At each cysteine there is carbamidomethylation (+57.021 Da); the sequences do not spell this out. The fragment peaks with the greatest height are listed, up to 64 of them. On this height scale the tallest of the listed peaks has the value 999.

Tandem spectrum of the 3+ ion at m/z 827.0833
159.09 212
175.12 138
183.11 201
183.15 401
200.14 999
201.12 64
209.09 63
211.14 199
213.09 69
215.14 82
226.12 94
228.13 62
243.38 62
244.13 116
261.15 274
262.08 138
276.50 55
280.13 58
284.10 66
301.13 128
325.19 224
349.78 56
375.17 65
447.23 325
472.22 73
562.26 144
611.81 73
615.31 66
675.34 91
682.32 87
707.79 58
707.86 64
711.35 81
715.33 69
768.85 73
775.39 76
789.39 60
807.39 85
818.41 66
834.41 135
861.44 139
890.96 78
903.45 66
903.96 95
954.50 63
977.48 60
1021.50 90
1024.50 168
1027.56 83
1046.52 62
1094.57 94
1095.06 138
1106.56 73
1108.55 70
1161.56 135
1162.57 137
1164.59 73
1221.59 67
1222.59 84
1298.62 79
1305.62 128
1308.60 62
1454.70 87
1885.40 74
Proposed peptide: NIPLNM[Oxidation]LGGVGVHHYSVIDWNK 99%
PTMs: oxidation on M6; Monoisotopic mass: 2478.2478 Da; Matched intensity: 60%; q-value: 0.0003; From protein: non-reducing end alpha-L-arabinofuranosidase (Fjoh_1118, A5FKX4)
Interpreted peaks:
- immonium W, 159.09
- internal IP-CO, 183.15
- a2, 200.14
- internal IP, 211.14
- b2, 228.13
- y2-NH3, 244.13
- y2, 261.15
- internal NM[Oxidation], 262.08
- internal HY, 301.13
- b3, 325.19
- internal LNM[Oxidation], 375.17
- y3, 447.23
- internal PLNM[Oxidation], 472.22
- y4, 562.26
- y5, 675.34
- b6-NH3, 682.32
- y15(2+), 834.41
- y7, 861.44
- y16(2+), 890.96
- y8, 1024.50
- y9, 1161.56
- y9 M+1, 1162.57
- b12-NH3, 1164.59
- y10, 1298.62
- y12, 1454.70

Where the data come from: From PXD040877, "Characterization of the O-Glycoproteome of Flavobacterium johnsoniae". Sample source (organism): Flavobacterium johnsoniae UW101. Sample conditions: strain: UW101; material: soluble fraction; extract: SDS-PAGE gel bands, trypsin digest. Peptides were generated by digestion with trypsin. Instrument used: Orbitrap Fusion Lumos.